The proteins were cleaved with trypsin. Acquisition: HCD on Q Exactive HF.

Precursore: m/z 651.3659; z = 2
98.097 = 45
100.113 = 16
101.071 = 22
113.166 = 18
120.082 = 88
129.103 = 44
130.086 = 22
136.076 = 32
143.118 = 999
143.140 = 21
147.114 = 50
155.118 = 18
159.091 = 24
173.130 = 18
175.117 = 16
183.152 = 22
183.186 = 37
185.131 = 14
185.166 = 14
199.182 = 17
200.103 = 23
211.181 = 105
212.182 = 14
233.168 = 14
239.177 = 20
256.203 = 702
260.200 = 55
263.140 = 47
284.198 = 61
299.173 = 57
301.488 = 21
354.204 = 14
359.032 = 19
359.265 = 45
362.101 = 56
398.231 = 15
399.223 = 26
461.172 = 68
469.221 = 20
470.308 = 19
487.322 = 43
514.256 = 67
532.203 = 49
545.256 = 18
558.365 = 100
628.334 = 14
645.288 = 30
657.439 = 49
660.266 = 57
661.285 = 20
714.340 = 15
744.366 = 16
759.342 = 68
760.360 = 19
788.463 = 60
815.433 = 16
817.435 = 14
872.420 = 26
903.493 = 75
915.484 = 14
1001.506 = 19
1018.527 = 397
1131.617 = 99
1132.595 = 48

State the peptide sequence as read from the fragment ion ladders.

The 2+ precursor ion, m/z 651.3659, has neutral mass 1300.717 Da.

y ions: C-terminus first, starting mass water plus a proton (19.018):
y1 147.114: +128.096 = K
y2 260.200: +113.086 = L/I
y3 359.265: +99.065 = V
y4 487.322: +128.057 = Q
y5 558.365: +71.043 = A
y6 657.439: +99.074 = V
y7 788.463: +131.024 = M
y8 903.493: +115.030 = D
y9 1018.527: +115.034 = D
y10 1131.617: +113.090 = L/I
Remaining mass between the last y ion and MH+: 170.11 = L/I with the terminal +57.02

In the b series, reading runs from the N-terminus and begins at a proton (1.007):
b? 284.198: +283.191 = a gap that this step does not resolve
b? 399.223: +115.025 = D
b? 514.256: +115.033 = D
b? 645.288: +131.032 = M
b? 744.366: +99.078 = V

So the match is (cam)-LIDDMVAQVLK, and its mass works out to 1300.706 Da. The ladders do not distinguish L from I.

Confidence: fairly confident
Fragment matches:
m/z 101.07: Q immonium
m/z 129.10: y1-H2O
m/z 130.09: y1-NH3
m/z 143.12: a1
m/z 147.11: y1
m/z 200.10: internal AQ
m/z 256.20: a2
m/z 260.20: y2
m/z 284.20: b2
m/z 299.17: internal VAQ
m/z 359.27: y3
m/z 362.10: internal DDM
m/z 399.22: b3
m/z 461.17: internal DDMV
m/z 487.32: y4
m/z 514.26: b4
m/z 558.37: y5
m/z 645.29: b5
m/z 657.44: y6
m/z 744.37: b6
m/z 788.46: y7
m/z 903.49: y8
m/z 1001.51: y9-NH3
m/z 1018.53: y9
m/z 1131.62: y10